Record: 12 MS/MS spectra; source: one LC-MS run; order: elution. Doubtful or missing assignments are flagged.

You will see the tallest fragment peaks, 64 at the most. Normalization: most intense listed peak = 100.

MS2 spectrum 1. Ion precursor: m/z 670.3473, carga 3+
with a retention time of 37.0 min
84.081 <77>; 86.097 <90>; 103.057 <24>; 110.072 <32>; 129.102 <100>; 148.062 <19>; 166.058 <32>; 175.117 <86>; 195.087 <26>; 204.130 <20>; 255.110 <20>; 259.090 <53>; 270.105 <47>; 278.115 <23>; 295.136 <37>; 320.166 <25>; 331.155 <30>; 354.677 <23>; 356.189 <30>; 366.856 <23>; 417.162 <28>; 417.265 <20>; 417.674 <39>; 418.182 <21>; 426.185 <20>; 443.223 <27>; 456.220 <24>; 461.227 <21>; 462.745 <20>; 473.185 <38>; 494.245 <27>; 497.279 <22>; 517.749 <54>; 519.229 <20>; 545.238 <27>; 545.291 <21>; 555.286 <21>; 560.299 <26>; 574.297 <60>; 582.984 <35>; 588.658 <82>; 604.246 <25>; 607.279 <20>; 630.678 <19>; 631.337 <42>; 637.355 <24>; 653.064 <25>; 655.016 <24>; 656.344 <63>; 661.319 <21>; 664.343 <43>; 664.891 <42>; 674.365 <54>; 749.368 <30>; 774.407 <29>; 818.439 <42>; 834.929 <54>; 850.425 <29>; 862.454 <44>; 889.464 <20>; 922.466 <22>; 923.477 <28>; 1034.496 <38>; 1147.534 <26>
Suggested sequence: SDK[+43.0058]PHQNLAIIGHVDHGK - tentative, 55%; else [+43.0058]-SDKPHQNLAIIGHVDHGK - speculative, 15%; else something else - speculative, 30%
Annotated peaks for the first candidate: 204.130: y2+, 456.220: y4+, 555.286: y5+, 749.368: y7+, 862.454: y8+, 637.355: y12++, 818.439: y15++, 1034.496: b9+, 517.749: b9++, 574.297: b10++, 834.929: b15++, 129.102: y1-H2O+, 664.343: precursor-H2O+++, 84.081: imm. K-NH3, 86.097: imm. L/I, 110.072: imm. H

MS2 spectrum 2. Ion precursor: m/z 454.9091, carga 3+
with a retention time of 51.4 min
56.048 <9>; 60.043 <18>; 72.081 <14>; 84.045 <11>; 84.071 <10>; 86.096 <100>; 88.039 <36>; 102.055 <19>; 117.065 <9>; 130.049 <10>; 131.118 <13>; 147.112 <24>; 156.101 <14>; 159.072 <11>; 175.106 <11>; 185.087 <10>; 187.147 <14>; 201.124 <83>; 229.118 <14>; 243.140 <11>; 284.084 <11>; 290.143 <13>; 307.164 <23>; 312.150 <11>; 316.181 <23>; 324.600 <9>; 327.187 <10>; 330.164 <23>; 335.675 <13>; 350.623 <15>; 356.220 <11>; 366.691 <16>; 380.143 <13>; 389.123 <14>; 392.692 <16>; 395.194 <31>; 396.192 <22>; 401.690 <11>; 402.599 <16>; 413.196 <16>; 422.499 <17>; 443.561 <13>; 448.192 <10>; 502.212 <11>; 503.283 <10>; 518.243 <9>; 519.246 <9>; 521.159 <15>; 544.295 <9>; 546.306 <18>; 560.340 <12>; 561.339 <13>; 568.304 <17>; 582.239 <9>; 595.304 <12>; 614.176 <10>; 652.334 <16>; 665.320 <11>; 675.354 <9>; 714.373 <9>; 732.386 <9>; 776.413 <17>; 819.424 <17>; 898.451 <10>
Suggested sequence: DITTLSGDELK[+43.0058]K - good, 85%; else something else - speculative, 15%
Theoretical neutral mass: 1361.7038 Da
Intensity explained: 42%
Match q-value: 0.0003
Annotated peaks: 147.112: y1+, 560.340: y4+, 675.354: y5+, 732.386: y6+, 366.691: y6++, 819.424: y7+, 229.118: b2+, 330.164: b3+, 544.295: b5+, 714.373: y6-H2O+, 312.150: b3-H2O+, 413.196: b4-H2O+, 88.039: a1+, 201.124: a2+, 60.043: imm. S, 84.045: imm. E-H2O, 86.096: imm. L/I, 102.055: imm. E

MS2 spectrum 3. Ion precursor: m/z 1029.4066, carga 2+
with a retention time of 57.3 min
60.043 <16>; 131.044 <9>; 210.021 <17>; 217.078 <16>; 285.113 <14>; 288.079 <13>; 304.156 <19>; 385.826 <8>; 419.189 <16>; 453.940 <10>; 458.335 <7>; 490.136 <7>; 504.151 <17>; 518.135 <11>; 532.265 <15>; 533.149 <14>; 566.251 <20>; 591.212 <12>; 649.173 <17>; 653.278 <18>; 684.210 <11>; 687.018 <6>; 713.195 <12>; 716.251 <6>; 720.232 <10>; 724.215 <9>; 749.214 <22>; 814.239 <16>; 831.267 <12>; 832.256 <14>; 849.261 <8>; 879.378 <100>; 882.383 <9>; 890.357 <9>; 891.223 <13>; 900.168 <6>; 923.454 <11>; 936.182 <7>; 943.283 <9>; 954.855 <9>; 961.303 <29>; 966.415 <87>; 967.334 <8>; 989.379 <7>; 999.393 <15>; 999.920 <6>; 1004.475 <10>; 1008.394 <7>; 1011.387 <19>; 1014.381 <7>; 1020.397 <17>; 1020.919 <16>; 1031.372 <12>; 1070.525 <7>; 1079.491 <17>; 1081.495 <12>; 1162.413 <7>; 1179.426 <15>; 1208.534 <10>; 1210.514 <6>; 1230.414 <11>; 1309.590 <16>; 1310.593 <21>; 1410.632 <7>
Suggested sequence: [+43.0058]-SDGDDDTTELSPESFDER - good, 85%; else something else - speculative, 15%
Theoretical neutral mass: 2056.7981 Da
Intensity explained: 51%
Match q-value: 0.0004
Annotated peaks: 304.156: y2+, 419.189: y3+, 566.251: y4+, 653.278: y5+, 879.378: y7+, 966.415: y8+, 1079.491: y9+, 1208.534: y10+, 1309.590: y11+, 1410.632: y12+, 131.044: b1+, 533.149: b5+, 749.214: b7+, 1179.426: b11+, 832.256: b8-H2O+, 961.303: b9-H2O+, 1020.397: precursor-H2O++, 288.079: DGD internal, 60.043: imm. S, 1310.593: y11+ M+1

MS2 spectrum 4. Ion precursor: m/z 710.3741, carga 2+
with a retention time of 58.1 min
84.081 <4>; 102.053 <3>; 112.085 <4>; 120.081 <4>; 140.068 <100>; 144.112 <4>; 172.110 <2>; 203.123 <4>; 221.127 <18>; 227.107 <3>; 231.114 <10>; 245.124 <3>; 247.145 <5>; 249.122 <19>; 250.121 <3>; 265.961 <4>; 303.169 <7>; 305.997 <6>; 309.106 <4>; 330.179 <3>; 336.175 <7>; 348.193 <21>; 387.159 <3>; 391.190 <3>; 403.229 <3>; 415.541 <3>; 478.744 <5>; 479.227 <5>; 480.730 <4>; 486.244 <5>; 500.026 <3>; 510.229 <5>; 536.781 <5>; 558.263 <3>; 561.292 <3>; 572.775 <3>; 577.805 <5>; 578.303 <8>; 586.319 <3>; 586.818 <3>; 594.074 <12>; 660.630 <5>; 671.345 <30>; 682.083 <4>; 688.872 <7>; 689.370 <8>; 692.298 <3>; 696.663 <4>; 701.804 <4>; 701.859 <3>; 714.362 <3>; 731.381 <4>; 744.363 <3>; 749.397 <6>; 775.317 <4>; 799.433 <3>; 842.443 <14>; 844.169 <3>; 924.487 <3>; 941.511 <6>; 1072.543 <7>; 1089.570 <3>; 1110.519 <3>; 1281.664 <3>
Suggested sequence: TFVMVK[+43.0058]PDGVQR - tentative, 40%; else something else - tentative, 60%
Annotated peaks: 671.345: y6+, 336.175: y6++, 842.443: y7+, 941.511: y8+, 1072.543: y9+, 536.781: y9++, 586.319: y10++, 249.122: b2+, 348.193: b3+, 479.227: b4+, 578.303: b5+, 749.397: b6+, 924.487: y8-NH3+, 577.805: y10-NH3++, 231.114: b2-H2O+, 330.179: b3-H2O+, 731.381: b6-H2O+, 221.127: a2+, 701.859: precursor-NH3++, 247.145: FV internal, 112.085: imm. R-NH3, 120.081: imm. F, 586.818: y10++ M+1

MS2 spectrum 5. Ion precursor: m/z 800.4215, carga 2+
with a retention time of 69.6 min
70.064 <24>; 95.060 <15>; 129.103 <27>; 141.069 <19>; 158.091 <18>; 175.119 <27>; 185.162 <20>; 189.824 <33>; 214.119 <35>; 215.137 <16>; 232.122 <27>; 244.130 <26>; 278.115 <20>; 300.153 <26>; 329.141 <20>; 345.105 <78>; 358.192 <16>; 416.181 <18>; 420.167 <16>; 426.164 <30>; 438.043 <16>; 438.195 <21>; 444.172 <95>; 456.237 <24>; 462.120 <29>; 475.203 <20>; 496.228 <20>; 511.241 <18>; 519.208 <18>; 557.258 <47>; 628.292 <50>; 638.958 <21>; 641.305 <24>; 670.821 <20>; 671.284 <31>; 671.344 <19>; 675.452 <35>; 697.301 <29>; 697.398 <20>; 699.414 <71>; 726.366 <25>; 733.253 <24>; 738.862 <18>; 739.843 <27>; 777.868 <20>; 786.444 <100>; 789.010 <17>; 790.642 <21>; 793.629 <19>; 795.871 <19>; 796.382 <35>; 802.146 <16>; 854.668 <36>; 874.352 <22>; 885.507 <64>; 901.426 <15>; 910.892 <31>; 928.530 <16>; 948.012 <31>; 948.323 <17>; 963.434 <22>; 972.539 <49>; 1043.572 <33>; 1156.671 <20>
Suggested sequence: [+43.0058]-EDGVIASVSGPVVTAR - good, 90%
Theoretical neutral mass: 1598.8264 Da
Intensity explained: 44%
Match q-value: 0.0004
Annotated peaks: 175.119: y1+, 699.414: y7+, 786.444: y8+, 885.507: y9+, 972.539: y10+, 1043.572: y11+, 1156.671: y12+, 345.105: b3+, 444.172: b4+, 557.258: b5+, 628.292: b6+, 901.426: b9+, 158.091: y1-NH3+, 426.164: b4-H2O+, 697.301: b7-H2O+, 796.382: b8-H2O+, 244.130: VSG internal, 70.064: imm. P

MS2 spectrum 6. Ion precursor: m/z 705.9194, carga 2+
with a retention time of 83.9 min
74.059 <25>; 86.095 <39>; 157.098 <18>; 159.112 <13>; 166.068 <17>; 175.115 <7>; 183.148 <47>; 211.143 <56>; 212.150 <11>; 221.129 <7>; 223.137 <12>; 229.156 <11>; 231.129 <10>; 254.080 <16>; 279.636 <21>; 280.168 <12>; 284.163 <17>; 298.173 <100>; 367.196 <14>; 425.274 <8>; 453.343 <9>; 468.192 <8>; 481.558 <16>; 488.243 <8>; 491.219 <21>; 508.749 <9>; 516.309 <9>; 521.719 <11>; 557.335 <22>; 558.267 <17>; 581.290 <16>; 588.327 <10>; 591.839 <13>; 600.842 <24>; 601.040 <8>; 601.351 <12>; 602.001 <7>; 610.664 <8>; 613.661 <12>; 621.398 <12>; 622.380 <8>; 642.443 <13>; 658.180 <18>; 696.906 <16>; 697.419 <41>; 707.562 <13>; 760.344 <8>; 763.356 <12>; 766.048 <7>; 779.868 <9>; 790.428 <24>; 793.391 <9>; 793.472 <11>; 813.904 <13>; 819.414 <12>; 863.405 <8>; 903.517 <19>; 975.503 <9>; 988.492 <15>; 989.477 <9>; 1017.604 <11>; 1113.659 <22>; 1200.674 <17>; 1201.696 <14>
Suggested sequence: PLSPLLSSSLLQR - tentative, 45%; else something else - tentative, 55%
Annotated peaks: 175.115: y1+, 790.428: y7+, 903.517: y8+, 1113.659: y10+, 557.335: y10++, 1200.674: y11+, 600.842: y11++, 211.143: b2+, 298.173: b3+, 621.398: b6+, 591.839: y11-H2O++, 280.168: b3-H2O+, 183.148: a2+, 696.906: precursor-H2O++, 697.419: precursor-NH3++, 86.095: imm. L/I

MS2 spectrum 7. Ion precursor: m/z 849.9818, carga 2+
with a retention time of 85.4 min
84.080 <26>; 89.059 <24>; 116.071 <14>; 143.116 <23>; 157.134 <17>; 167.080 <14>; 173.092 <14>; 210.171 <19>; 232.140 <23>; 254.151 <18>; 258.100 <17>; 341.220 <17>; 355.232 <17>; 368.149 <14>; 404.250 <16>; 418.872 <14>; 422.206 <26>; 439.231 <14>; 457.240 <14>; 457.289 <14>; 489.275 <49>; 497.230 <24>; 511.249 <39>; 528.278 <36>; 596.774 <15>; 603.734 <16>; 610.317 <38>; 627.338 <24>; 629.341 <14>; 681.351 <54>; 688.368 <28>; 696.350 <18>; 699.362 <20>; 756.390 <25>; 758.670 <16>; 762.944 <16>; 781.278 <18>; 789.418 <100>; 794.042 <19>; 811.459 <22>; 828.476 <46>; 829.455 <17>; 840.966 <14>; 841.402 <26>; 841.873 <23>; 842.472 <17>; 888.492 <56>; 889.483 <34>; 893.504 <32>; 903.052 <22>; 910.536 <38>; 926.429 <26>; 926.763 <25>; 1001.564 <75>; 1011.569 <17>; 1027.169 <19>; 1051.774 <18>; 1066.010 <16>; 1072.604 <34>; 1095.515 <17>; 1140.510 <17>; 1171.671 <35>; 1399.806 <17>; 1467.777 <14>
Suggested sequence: GIEGK[+43.0058]VALVTGAASGIGR - good, 85%; else something else - speculative, 15%
Theoretical neutral mass: 1697.9424 Da
Intensity explained: 48%
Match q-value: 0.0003
Annotated peaks: 232.140: y2+, 489.275: y5+, 688.368: y8+, 789.418: y9+, 888.492: y10+, 1001.564: y11+, 1072.604: y12+, 1171.671: y13+, 1399.806: y15+, 528.278: b5+, 627.338: b6+, 811.459: b8+, 910.536: b9+, 1011.569: b10+, 511.249: b5-NH3+, 610.317: b6-NH3+, 681.351: b7-NH3+, 893.504: b9-NH3+, 143.116: a2+, 840.966: precursor-H2O++, 457.240: EGK[+43.0058]V internal

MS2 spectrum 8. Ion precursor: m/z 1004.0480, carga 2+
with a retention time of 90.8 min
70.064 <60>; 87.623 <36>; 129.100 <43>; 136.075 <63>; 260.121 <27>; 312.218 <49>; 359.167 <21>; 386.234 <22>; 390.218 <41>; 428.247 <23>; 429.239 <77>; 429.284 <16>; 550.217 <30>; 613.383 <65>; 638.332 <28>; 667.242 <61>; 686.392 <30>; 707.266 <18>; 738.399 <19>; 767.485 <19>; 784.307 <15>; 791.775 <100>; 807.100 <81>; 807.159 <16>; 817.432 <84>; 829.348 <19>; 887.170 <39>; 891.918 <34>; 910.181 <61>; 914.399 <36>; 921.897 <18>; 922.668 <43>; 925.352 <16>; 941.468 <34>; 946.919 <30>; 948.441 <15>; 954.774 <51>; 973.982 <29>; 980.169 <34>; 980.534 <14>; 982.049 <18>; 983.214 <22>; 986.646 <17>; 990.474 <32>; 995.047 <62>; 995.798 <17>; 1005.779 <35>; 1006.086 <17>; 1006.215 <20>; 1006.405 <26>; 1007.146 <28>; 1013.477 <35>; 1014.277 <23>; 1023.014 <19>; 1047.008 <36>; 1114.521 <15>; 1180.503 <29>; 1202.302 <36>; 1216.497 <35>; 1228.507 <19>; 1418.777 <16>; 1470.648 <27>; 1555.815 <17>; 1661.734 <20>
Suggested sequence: LPIQDVYTISGIGTVPVGR plus a sodium ion in place of a proton (+21.982 Da), site not determined - speculative, 20%; else IPIQDVYTISGIGTVPVGR with a sodium ion in place of a proton (+21.982 Da); the site is not settled - speculative, 20%; else something else - tentative, 60%
Annotated peaks for the first candidate: 1418.777: y14+, 1555.815: y15+, 995.047: precursor-H2O++, 70.064: imm. P, 136.075: imm. Y

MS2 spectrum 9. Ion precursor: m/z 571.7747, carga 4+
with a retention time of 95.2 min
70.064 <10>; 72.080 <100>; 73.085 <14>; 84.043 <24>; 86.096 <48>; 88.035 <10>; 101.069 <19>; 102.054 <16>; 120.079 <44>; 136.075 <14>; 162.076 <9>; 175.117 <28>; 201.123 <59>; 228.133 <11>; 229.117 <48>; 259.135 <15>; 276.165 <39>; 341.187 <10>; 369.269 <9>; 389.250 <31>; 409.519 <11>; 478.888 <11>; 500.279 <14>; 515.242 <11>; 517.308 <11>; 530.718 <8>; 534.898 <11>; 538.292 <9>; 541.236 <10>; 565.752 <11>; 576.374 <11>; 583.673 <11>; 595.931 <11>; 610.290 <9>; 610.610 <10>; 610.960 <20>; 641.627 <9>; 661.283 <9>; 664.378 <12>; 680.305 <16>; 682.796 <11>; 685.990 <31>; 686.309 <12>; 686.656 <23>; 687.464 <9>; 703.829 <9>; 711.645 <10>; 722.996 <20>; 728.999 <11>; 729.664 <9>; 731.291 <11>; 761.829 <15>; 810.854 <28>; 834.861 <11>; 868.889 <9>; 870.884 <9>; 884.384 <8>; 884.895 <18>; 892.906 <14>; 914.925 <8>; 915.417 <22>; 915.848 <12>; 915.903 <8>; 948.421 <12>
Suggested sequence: VEVQPEMIGHYLGEFQLTR with a calcium ion in place of two protons (+37.947 Da) (unlocalised) - good, 90%
Annotated peaks: 175.117: y1+, 276.165: y2+, 389.250: y3+, 517.308: y4+, 664.378: y5+, 914.925: y15++, 610.290: y15+++, 685.990: y17+++, 728.999: y18+++, 229.117: b2+, 661.283: b11++, 810.854: b14++, 884.384: b15++, 948.421: b16++, 259.135: y2-NH3+, 500.279: y4-NH3+, 201.123: a2+, 228.133: VQ internal, 70.064: imm. P, 72.080: imm. V, 84.043: imm. E-H2O, 86.096: imm. L/I, 101.069: imm. Q, 102.054: imm. E, 120.079: imm. F, 136.075: imm. Y

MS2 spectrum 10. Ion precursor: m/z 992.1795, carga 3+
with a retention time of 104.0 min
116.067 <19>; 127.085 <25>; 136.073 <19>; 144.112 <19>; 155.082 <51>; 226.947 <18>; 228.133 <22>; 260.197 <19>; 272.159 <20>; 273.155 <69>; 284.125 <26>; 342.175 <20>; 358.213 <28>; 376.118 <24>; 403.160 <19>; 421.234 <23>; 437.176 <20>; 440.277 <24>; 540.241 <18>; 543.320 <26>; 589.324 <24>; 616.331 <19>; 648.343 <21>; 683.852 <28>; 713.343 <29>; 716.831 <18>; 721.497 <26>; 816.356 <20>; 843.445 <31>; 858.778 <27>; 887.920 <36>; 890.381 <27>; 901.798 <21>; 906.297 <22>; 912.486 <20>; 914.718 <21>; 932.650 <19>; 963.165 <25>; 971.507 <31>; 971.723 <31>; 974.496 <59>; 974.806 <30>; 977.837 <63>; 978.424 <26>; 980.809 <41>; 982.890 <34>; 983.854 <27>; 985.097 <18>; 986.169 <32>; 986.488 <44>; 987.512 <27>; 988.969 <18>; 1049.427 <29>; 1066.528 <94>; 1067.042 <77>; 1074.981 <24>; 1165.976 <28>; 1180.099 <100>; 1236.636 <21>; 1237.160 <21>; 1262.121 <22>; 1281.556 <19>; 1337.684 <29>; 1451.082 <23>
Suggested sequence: not identified

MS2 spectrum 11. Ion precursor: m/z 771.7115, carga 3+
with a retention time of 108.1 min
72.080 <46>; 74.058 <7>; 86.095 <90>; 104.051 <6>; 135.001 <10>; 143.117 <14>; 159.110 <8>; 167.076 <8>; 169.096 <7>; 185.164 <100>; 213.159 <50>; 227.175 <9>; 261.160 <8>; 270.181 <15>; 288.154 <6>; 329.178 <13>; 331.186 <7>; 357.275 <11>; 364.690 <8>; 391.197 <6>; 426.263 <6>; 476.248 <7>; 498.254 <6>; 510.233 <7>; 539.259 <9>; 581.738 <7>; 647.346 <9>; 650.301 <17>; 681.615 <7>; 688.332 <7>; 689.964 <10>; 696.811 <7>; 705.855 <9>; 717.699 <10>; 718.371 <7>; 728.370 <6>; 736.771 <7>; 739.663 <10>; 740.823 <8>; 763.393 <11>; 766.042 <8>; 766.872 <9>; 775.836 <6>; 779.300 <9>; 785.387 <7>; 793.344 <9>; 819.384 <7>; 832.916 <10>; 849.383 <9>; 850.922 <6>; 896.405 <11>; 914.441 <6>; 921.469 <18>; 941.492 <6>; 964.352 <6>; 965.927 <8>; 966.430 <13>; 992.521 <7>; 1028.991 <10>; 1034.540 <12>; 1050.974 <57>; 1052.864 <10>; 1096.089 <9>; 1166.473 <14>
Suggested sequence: VIGLDDDEASELLSALSSETAR with a sodium ion in place of a proton (+21.982 Da); the site is not settled - tentative, 40%; else something else - tentative, 60%
Annotated peaks: 476.248: y4+, 650.301: y6+, 763.393: y7+, 921.469: y9+, 1034.540: y10+, 965.927: y18++, 1050.974: y20++, 213.159: b2+, 270.181: b3+, 1166.473: b11+, 185.164: a2+, 766.042: precursor-NH3+++, 227.175: LL internal, 288.154: LSS internal, 72.080: imm. V, 86.095: imm. L/I, 966.430: y18++ M+1

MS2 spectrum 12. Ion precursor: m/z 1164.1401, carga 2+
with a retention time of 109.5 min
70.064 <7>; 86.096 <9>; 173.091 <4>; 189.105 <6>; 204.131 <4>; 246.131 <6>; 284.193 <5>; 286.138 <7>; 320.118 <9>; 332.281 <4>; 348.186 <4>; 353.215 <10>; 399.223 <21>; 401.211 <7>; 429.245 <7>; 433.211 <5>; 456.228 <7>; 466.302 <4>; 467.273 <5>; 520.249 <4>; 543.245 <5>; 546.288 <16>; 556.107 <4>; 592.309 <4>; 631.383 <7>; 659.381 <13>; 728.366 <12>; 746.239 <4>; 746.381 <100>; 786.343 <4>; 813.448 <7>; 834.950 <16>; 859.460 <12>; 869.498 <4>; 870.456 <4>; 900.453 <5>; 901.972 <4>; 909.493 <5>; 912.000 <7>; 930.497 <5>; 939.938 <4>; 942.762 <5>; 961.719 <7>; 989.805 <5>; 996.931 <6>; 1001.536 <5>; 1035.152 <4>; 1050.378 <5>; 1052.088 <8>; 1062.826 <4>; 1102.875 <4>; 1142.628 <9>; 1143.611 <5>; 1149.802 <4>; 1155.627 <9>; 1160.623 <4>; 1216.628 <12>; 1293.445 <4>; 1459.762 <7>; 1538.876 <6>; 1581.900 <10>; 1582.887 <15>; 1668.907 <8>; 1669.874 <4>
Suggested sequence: ILDGLFPIAK[+43.0058]GGTAAIPGPFGSGK - tentative, 40%; else something else - tentative, 60%
Annotated peaks: 204.131: y2+, 348.186: y4+, 592.309: y6+, 746.381: y8+, 859.460: y9+, 930.497: y10+, 1001.536: y11+, 1216.628: y14+, 1668.907: y18+, 834.950: y18++, 399.223: b4+, 659.381: b6+, 869.498: b8+, 1581.900: b16+, 728.366: y8-H2O+, 631.383: a6+, 1155.627: precursor-NH3++, 173.091: TA internal, 286.138: LDG internal, 353.215: AAIP internal, 429.245: FPIA internal, 70.064: imm. P, 86.096: imm. L/I

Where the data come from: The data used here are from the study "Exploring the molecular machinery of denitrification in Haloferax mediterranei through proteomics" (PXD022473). The sample comes from Haloferax mediterranei ATCC 33500. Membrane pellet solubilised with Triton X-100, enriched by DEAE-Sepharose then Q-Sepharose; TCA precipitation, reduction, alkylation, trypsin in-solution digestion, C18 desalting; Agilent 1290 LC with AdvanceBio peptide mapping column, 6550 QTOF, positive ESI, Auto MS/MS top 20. Conditions of this sample: strain: R-4 (ATCC 33500); material: membrane fraction (detergent micelles); genotype: wild type; treatment: anaerobic with 50 mM nitrate (denitrifying); time: 6 days anaerobic incubation; medium: 20% salt water with 0.5% yeast extract; extract: Triton X-100 solubilised membrane proteins; method: reversed-phase peptide LC, positive ESI QTOF, Auto MS/MS. Protease: trypsin. Fragmentation mode: CID.